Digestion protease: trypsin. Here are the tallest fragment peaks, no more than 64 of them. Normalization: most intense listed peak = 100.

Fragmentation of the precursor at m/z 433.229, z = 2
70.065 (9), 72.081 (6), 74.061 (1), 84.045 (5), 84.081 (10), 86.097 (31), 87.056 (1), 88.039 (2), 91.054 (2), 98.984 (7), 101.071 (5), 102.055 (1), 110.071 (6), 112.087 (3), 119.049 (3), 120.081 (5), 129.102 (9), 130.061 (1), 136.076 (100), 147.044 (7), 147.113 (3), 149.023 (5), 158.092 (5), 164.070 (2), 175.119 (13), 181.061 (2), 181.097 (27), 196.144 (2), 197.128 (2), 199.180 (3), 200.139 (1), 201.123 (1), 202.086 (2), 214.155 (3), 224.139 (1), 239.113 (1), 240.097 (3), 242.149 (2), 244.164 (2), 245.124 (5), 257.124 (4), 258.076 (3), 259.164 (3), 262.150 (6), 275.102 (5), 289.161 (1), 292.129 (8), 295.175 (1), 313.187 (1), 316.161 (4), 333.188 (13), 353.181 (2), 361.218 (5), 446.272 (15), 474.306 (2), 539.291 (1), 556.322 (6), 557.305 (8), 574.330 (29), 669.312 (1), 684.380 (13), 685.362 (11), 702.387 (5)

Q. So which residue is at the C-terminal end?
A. Arginine, i.e. R.

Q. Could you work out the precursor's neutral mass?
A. 864.443 Da. Working: subtract the proton mass 1.00728 from the m/z, then multiply by 2.

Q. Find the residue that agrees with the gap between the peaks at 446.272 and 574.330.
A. It works out to 128.058, which fits glutamine (Q) (residue mass 128.059).

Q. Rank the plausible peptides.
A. YQQLASR [99%]

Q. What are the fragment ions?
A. y1 (175.12), y2 (262.15), y3 (333.19), y4 (446.27), y5 (574.33), y6 (702.39), b2 (292.13), y1-NH3 (158.09), y2-NH3 (245.12), y3-NH3 (316.16), y5-H2O (556.32), y5-NH3 (557.31), y6-H2O (684.38), y6-NH3 (685.36), b2-NH3 (275.10), QL-CO internal (214.16), QL internal (242.15), QQ internal (257.12), QLA internal (313.19), immonium Q-NH3 (84.05), immonium L/I (86.10), immonium Q (101.07), immonium R-NH3 (112.09), immonium Y (136.08)